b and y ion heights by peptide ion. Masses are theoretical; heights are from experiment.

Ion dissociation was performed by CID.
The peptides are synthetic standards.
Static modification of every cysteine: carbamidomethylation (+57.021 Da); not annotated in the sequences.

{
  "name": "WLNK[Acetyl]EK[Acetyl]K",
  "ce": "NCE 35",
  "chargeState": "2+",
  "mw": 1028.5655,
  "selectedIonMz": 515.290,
  "msms": [[147.113,1,"y1"],[300.171,19,"b2"],[317.218,13,"y2"],[365.708,2,"y5(2+)"],[414.214,4,"b3"],[422.250,1,"y6(2+)"],[446.261,6,"y3"],[584.319,4,"b4"],[616.366,10,"y4"],[713.362,10,"b5"],[730.409,100,"y5"],[843.493,12,"y6"],[883.467,9,"b6"]]
}

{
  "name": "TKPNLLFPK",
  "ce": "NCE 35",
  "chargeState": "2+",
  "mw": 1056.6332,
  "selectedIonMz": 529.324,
  "msms": [[230.150,15,"b2"],[244.166,3,"y2"],[391.234,3,"y3"],[414.753,7,"y7(2+)"],[478.800,2,"y8(2+)"],[504.318,1,"y4"],[667.414,2,"b6"],[814.482,5,"b7"],[828.498,100,"y7"]]
}

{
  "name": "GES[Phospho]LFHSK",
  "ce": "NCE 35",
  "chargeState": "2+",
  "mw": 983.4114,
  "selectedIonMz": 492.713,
  "msms": [[147.113,4,"y1"],[187.071,21,"b2"],[234.145,37,"y2"],[316.182,4,"y5(2+)"],[354.070,19,"b3"],[371.204,42,"y3"],[376.144,2,"b6(2+)"],[399.681,64,"y6(2+)"],[419.660,10,"b7(2+)"],[464.202,24,"y7(2+)"],[467.154,6,"b4"],[518.272,71,"y4"],[614.222,8,"b5"],[631.356,100,"y5"],[751.281,25,"b6"],[798.355,28,"y6"],[838.313,9,"b7"]]
}